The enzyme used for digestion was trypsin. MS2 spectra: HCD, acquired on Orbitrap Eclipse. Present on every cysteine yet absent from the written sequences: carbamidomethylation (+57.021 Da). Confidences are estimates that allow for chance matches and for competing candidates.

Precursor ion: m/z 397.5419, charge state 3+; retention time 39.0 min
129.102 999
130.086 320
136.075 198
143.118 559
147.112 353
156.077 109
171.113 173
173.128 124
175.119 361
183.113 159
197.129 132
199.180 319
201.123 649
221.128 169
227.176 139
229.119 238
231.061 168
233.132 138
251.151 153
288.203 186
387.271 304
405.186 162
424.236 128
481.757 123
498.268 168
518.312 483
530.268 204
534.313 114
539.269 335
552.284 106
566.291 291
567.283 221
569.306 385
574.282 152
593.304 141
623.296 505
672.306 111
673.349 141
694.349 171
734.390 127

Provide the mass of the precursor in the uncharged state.
Result 1189.604 Da; calc: (m/z − 1.00728) × 3.

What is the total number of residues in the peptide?
Length: 10 residues.

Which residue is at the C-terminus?
Lysine, written K.

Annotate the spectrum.
y1 +K 147.112, y4 +HLH 534.313, y6 +EA 734.390, y7^2+ +L 424.236, y8^2+ +D 481.757, y9^2+ +D 539.269, b2 +ID 229.119, y1-18 129.102, y1-17 130.086, y9-18^2+ 530.268, a2 201.123

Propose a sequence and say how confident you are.
IDDLEAHLHK
Confidence: confident, 99%
Other candidates: -
Looks chimeric with: KQESTVMVLR, charge 3, m/z 397.56; its peaks: y1 175.119, y2 288.203, y3 387.271, y4 518.312, b5 574.282, b6 673.349